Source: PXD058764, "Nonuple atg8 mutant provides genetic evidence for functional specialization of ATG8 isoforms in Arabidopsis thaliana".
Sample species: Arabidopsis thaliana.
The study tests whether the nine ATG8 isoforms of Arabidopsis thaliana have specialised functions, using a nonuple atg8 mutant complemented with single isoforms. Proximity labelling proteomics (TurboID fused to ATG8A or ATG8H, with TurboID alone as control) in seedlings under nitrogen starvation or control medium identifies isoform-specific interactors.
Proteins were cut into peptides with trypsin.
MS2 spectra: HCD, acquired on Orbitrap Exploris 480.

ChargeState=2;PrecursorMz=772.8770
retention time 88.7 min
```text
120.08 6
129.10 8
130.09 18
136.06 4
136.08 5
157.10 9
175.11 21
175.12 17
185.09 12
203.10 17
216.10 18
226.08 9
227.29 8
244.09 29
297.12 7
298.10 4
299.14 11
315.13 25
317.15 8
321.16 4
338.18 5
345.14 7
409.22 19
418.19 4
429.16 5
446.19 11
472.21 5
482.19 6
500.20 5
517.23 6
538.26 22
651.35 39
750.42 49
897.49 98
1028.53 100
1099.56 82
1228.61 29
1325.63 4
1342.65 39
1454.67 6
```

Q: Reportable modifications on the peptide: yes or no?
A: No.

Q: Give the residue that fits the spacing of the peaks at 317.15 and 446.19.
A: The spacing comes out at 129.04. That corresponds to glutamate (E), residue mass 129.04.

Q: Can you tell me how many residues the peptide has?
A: A total of 13 residues.

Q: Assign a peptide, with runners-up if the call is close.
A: TTNEAMFVIEAYR (99%)

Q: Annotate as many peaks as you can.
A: 120.08 Imm-F; 136.08 Imm-Y; 175.11 a(2); 175.12 y(1); 185.09 b(2)-H2O; 203.10 b(2); 216.10 int(TN); 226.08 int(NE-H2O); 244.09 int(NE); 297.12 int(NEA-H2O); 299.14 b(3)-H2O; 315.13 int(NEA); 317.15 b(3); 321.16 y(2)-NH3; 338.18 y(2); 345.14 int(TNE); 409.22 y(3); 418.19 a(4); 429.16 b(4)-NH3; 446.19 b(4); 500.20 b(5)-NH3; 517.23 b(5); 538.26 y(4); 651.35 y(5); 750.42 y(6); 897.49 y(7); 1028.53 y(8); 1099.56 y(9); 1228.61 y(10); 1325.63 y(11)-NH3; 1342.65 y(11)